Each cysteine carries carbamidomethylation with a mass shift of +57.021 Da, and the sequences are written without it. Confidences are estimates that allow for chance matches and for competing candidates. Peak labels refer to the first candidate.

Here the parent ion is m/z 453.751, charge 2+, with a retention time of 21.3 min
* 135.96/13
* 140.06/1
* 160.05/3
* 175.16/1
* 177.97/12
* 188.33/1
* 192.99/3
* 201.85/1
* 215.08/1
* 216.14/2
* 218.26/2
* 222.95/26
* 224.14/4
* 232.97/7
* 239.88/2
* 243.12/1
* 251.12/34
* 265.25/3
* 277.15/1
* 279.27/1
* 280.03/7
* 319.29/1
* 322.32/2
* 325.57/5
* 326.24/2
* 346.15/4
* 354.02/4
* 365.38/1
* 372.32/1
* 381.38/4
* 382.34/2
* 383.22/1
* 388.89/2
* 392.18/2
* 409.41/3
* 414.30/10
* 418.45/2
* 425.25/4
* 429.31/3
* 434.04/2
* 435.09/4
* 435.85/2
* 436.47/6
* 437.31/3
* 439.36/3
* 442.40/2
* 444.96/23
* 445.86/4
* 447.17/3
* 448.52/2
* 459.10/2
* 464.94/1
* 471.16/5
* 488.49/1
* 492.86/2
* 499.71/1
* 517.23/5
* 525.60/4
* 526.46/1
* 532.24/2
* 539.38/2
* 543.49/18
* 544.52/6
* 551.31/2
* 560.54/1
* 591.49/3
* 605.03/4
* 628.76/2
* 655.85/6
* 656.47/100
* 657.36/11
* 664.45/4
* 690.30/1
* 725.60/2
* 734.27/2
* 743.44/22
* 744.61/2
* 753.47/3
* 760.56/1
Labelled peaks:
- 414.30: y4
- 543.49: y5 +E
- 656.47: y6 +L
- 743.44: y7 +S
- 251.12: b2 +YS
- 346.15: b3-H2O
- 444.96: precursor-H2O²⁺
- 544.52: y5 13C
- 657.36: y6 13C
- 744.61: y7 13C
Rank 1: YSLEPVAK (almost certain)
Bonds covered: 4 of 7
Protein: Phosphoglycerate kinase (pgk, A0ABY6HHH0)
Residues: 72-79
Neutral mass: 905.487 Da
Residues the ladder does not order: P5-K8

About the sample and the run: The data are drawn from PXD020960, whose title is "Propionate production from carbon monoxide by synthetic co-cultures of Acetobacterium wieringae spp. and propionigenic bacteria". The study's record names Acetobacterium wieringae and Anaerotignum neopropionicum DSM 3847. Sample conditions: strain: Acetobacterium wieringae strain JM + Anaerotignum neopropionicum DSM 3847; material: cell pellet; treatment: carbon monoxide with 20 mM acetate; medium: basal medium with 1 mM formate, 0.1 g/L yeast extract, 20 mM acetate, CO/N2/CO2 (50:30:20) headspace; time: day 15; extract: SDS lysate, in-gel trypsin digest; fraction: gel slice 2. Peptides were produced with trypsin as the protease. Instrument and fragmentation method: LTQ Orbitrap, CID. Fragment tolerance: 0.5 m/z.